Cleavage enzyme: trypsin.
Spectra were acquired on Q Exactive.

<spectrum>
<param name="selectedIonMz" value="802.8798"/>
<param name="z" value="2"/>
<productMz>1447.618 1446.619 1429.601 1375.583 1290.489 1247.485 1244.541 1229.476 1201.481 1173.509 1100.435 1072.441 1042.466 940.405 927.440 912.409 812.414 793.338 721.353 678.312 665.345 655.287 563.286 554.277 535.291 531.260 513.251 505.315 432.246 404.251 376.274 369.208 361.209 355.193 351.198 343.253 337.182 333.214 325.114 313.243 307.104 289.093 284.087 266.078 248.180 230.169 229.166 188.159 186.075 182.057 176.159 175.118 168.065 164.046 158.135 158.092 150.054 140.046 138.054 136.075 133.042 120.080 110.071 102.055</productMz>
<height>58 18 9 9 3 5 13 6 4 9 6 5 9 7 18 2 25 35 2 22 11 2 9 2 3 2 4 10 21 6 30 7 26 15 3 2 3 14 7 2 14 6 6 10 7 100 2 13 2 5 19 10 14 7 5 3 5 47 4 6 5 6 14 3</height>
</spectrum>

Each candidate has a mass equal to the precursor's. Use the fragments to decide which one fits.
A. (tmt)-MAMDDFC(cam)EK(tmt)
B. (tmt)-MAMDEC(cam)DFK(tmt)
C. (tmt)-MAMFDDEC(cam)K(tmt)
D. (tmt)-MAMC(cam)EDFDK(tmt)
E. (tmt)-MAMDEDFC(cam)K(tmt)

Which one? A, (tmt)-MAMDDFC(cam)EK(tmt). Matches among the b and y ions: 16 for A, 10 for B, 10 for C, 8 for D and 10 for E.

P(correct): 0.99
Fragment ions:
376.274 → y(1)
505.315 → y(2)
665.345 → y(3)
812.414 → y(4)
927.440 → y(5)
1042.466 → y(6)
1173.509 → y(7)
1244.541 → y(8)
361.209 → b(1)
432.246 → b(2)
563.286 → b(3)
678.312 → b(4)
793.338 → b(5)
940.405 → b(6)
1100.435 → b(7)
1229.476 → b(8)
333.214 → a(1)
404.251 → a(2)
535.291 → a(3)
912.409 → a(6)
1072.441 → a(7)
1201.481 → a(8)
102.055 → imm E
120.080 → imm F
133.042 → imm C(cam)
230.169 → intact tag